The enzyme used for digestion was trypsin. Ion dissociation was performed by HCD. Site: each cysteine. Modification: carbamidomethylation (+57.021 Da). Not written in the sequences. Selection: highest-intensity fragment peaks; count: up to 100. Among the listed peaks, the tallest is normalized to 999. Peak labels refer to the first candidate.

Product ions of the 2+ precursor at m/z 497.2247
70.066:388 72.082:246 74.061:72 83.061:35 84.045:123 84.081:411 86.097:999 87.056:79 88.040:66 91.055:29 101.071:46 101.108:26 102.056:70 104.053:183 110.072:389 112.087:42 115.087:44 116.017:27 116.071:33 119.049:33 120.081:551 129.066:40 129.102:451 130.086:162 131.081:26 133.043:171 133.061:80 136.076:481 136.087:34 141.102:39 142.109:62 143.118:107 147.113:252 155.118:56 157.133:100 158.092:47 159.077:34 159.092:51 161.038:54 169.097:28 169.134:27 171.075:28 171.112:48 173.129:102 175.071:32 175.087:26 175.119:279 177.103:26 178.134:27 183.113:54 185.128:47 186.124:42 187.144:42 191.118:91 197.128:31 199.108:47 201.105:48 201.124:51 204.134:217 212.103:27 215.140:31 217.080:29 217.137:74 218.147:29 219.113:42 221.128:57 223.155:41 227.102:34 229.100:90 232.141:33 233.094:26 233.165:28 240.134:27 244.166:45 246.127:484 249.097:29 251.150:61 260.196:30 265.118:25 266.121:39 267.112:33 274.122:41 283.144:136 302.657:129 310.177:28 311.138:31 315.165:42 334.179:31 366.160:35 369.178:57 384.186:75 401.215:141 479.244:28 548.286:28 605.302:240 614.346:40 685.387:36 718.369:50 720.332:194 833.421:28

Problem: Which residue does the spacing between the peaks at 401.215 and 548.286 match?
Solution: Difference 147.071, in line with phenylalanine (F) (residue mass 147.068).

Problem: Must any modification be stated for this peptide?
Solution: No, none to report.

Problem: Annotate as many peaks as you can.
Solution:
- y1 +R, 175.119
- y3 +PE, 401.215
- y4 +F, 548.286
- y5 +G, 605.302
- y6 +D, 720.332
- y7 +L, 833.421
- b2 +CL, 274.122
- y1-NH3, 158.092
- y3-NH3, 384.186
- a1, 133.043
- a2, 246.127
- imm(P), 70.066
- imm(E-H2O), 84.045
- imm(L/I), 86.097
- imm(D), 88.040
- imm(E), 102.056
- imm(R-NH3), 112.087
- imm(F), 120.081

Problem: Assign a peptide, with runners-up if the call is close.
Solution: {"CLDGFPER": "99%"}

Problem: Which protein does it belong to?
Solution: Leucine rich repeat containing protein 16C (EmuJ_000685100, A0A068YAL7), residues 802 to 809.